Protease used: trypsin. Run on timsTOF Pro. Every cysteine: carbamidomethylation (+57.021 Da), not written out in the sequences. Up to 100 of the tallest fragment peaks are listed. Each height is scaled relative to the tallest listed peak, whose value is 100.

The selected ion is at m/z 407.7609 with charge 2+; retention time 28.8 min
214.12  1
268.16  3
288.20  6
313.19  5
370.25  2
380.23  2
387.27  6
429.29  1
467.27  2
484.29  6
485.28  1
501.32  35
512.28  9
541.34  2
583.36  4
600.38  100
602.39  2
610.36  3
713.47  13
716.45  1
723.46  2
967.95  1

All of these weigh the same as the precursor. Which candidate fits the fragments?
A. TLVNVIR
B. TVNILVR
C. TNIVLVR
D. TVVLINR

A (TLVNVIR).

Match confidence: 99%
Ion assignments:
600.38	y(5)+
501.32	y(4)+
713.47	y(6)+
387.27	y(3)+
484.29	y(4)-NH3+
288.20	y(2)+
313.19	int VNV
583.36	y(5)-NH3+
370.25	y(3)-NH3+
214.12	int VN